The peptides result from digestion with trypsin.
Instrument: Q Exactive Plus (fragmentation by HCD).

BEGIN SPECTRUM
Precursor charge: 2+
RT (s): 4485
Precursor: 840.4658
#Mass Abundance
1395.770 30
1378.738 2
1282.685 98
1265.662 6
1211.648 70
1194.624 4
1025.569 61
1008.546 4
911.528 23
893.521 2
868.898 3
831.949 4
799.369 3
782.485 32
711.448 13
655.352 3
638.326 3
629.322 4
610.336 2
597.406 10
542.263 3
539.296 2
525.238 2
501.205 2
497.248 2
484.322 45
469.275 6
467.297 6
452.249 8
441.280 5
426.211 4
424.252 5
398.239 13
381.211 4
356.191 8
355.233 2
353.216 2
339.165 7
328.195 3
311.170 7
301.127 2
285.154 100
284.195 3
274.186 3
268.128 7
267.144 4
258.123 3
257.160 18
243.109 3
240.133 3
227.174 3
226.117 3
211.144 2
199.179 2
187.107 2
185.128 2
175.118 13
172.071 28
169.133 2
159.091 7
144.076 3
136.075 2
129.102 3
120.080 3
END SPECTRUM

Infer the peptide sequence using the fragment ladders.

A precursor at m/z 840.4658 with charge 2+ means a neutral mass of 1678.917 Da.

y ladder, starting at 19.018 for water plus a proton, read from the C-terminus:
y1 175.118: +156.100 = R
y2 274.186: +99.068 = V
y4 484.322: +210.136 = maybe L/I + P; order not shown
y5 597.406: +113.084 = L/I
y6 711.448: +114.042 = N
y7 782.485: +71.037 = A
y8 911.528: +129.043 = E
y9 1025.569: +114.041 = N
y10 1211.648: +186.079 = W
y11 1282.685: +71.037 = A
y12 1395.770: +113.085 = L/I
Interval from the last y ion to the full peptide (MH+): 284.15 = maybe Q + R; order not shown

Take a proton (1.007) as the start and read the b series from the N-terminus:
b2 172.071: +171.064 = maybe G + N; order not shown
b3 285.154: +113.083 = L/I
b4 398.239: +113.085 = L/I
b5 469.275: +71.036 = A
b6 655.352: +186.077 = W

Combined: [171.064]LLAWNEANL[210.136]VR. These steps give only the mass of each gap. L is written for L/I.

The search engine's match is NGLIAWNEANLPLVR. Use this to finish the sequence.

171.064 = NG (calculated 171.064)
210.136 = PL (calculated 210.137)
Calculated mass 1678.915 Da; observed 1678.917 Da.

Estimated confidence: 0.99
Annotation:
mz,ion
285.154,b(3)
1282.685,y(11)
1211.648,y(10)
1025.569,y(9)
484.322,y(4)
782.485,y(7)
1395.770,y(12)
172.071,b(2)
911.528,y(8)
257.160,a(3)
398.239,b(4)
711.448,y(6)
175.118,y(1)
597.406,y(5)
452.249,b(5)-NH3
159.091,immonium W
268.128,b(3)-NH3
469.275,b(5)
467.297,y(4)-NH3
1265.662,y(11)-NH3
441.280,a(5)
1008.546,y(9)-NH3
267.144,b(3)-H2O
1194.624,y(10)-NH3
381.211,b(4)-NH3
831.949,precursor-NH3(2+)
284.195,int GLI
144.076,a(2)
274.186,y(2)
638.326,b(6)-NH3
655.352,b(6)
227.174,int LI
258.123,int AW
893.521,y(8)-H2O
501.205,int AWNE
1378.738,y(12)-NH3
199.179,int LI-CO
301.127,int WN
355.233,int GLIA
211.144,int LP
185.128,int IA